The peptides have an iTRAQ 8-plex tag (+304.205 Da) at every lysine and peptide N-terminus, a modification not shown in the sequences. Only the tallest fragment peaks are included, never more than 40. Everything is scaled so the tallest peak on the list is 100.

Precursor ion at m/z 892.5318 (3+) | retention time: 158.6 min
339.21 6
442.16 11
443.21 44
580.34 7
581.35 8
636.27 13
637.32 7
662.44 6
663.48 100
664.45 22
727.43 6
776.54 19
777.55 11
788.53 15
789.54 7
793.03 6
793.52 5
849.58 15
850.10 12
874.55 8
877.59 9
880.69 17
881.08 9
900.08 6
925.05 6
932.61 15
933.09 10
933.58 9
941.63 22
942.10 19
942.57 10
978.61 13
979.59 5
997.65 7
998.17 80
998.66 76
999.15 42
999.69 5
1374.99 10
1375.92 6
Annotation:
663.48 → y3 +PDK
776.54 → y4 +L
877.59 → y5 +T
978.61 → y6 +T
788.53 → b5
1374.99 → b11
793.03 → b13^2+ +PL
849.58 → b14^2+ +L
900.08 → b15^2+ +T
727.43 → b12-18^2+
941.63 → b16-18^2+
998.17 → b17-18^2+
664.45 → y3 iso1
777.55 → y4 iso1
789.54 → b5 iso1
979.59 → y6 iso1
1375.92 → b11 iso1
Suggested sequence: VVTIAPGLFATPLLTTLPDK
Match confidence: probable, 90%
Runners-up: nothing close
Modified residues: only the fixed ones
Monoisotopic mass: 2674.6134 Da
Precursor error: -14.9 ppm
Explained intensity: 50%
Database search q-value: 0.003
From protein: 3-hydroxyacyl-CoA dehydrogenase type-2 (Hsd17b10, O70351)
Neutral mass: 2674.574 Da
Order not shown by the fragments: V1-A5, P6-T11, P12-L13, P18-K20

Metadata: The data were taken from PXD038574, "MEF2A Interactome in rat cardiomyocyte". The origin of the sample is Rattus norvegicus. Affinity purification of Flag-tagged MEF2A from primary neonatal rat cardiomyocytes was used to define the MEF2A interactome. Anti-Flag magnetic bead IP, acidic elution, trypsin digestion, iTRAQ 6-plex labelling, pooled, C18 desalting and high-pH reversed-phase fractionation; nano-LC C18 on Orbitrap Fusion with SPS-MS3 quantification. Sample conditions: strain: Sprague Dawley; material: primary neonatal cardiomyocytes; treatment: anti-Flag immunoprecipitation; medium: DMEM/F12 with 10% fetal bovine serum; mixed conditions: 3 Flag-MEF2A transfected and 3 non-transfected control IPs. The protease used was trypsin. The fragmentation method was CID, and the measurements were made on Orbitrap Fusion. Fragments were measured at unit resolution, so match them within 0.5 m/z.